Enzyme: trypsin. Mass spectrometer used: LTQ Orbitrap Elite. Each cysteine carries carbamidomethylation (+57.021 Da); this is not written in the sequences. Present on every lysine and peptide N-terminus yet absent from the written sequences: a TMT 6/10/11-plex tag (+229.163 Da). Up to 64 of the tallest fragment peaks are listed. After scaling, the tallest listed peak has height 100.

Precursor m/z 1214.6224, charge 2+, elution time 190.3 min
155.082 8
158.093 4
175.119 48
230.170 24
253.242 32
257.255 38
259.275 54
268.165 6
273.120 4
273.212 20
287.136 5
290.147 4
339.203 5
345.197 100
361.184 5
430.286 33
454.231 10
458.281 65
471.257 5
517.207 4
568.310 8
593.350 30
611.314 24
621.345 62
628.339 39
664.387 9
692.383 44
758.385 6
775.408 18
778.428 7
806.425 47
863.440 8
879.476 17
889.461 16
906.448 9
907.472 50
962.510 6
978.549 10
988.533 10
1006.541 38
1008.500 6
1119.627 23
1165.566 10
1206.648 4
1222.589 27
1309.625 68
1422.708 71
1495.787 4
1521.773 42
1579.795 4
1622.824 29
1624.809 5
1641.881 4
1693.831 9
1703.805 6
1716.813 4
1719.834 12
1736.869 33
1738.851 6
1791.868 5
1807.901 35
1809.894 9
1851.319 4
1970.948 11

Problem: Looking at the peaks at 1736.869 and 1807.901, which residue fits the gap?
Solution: Taking the difference yields 71.032, in agreement with alanine (A), residue mass 71.037.

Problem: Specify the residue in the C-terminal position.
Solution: R = arginine.

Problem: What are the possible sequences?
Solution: DLYANTVLSGGTTMFPGIADR
P(correct): 99%
Other contenders: -

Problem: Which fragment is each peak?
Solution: internal-PG (155.082), y1-NH3 (158.093), y1 (175.119), intact tag (230.170), internal-PGI (268.165), y2-NH3 (273.120), internal-ANT (287.136), y2 (290.147), internal-PGIA (339.203), b1 (345.197), y3 (361.184), a2 (430.286), internal-PGIAD (454.231), b2 (458.281), a3 (593.350), y6-NH3 (611.314), b3 (621.345), y6 (628.339), a4 (664.387), b4 (692.383), y7-NH3 (758.385), y7 (775.408), a5 (778.428), b5 (806.425), a6 (879.476), b6-H2O (889.461), y8 (906.448), b6 (907.472), a7 (978.549), b7-H2O (988.533), b7 (1006.541), b8 (1119.627), y11 (1165.566), b9 (1206.648), y12 (1222.589), y13 (1309.625), y14 (1422.708), y15 (1521.773), y16 (1622.824), y17-NH3 (1719.834), y17 (1736.869), y18 (1807.901), y19 (1970.948)